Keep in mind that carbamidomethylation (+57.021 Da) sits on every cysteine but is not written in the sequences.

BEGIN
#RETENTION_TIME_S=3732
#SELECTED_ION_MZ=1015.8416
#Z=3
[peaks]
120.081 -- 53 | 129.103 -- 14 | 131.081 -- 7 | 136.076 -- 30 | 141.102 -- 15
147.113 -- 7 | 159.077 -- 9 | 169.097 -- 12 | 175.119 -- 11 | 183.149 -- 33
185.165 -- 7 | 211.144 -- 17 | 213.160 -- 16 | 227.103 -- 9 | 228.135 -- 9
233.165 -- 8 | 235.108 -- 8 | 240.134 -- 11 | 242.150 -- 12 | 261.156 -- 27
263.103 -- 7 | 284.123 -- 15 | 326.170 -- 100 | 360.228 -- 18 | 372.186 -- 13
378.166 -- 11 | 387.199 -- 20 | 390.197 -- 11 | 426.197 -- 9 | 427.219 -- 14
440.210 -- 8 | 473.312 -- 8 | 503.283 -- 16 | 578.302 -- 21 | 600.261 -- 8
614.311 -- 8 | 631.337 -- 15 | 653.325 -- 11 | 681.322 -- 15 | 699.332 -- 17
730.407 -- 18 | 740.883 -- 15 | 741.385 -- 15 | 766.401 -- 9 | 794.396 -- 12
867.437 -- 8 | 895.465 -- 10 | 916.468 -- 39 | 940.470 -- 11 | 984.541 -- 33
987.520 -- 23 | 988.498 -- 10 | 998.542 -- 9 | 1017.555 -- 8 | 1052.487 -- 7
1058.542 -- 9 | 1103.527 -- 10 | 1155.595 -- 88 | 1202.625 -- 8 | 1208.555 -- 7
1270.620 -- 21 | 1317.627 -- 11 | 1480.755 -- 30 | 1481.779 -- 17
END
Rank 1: SATGGPEVLQYVDFTPLDPAAGEVQIENK
Chance of being right: 0.99
Calculated mass: 3044.4979 Da
Error: +1.7 ppm
Matched intensity: 81%
Cleavages seen: 18 of 28
Precursor neutral mass: 3044.503 Da
Specificity: one end was not made by the enzyme
Residues the ladder does not order: S1-A2, T3-E7, L9-Q10, V12-D13, F14-T15, P16-L17, G22-E23
Identified fragments:
Imm-F 120.081
y1-H2O 129.103
y2^2 131.081
Imm-Y 136.076
internal-PA-CO 141.102
y1 147.113
b2 159.077
internal-PA 169.097
internal-PL-CO 183.149
internal-VL-CO 185.165
internal-PL 211.144
internal-VL 213.160
internal-PE 227.103
internal-VQ 228.135
internal-DF-CO 235.108
internal-PAA 240.134
internal-LQ 242.150
y2 261.156
internal-DF 263.103
internal-GPE 284.123
internal-PEV 326.170
y3-H2O 372.186
internal-YVD 378.166
y3 390.197
internal-PAAGE 426.197
internal-TPLD 427.219
y4 503.283
y11^2 578.302
b7 600.261
y5-NH3 614.311
y5 631.337
b8-H2O 681.322
b8 699.332
y6 730.407
y14^2 740.883
y14^2 isotope 741.385
b9-H2O 794.396
y8 916.468
b10 940.470
y9 987.520
y10 1058.542
b11 1103.527
y11 1155.595
y12 1270.620
b13 1317.627
y14 1480.755

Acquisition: Digest: trypsin. Data were collected with HCD fragmentation on Q Exactive.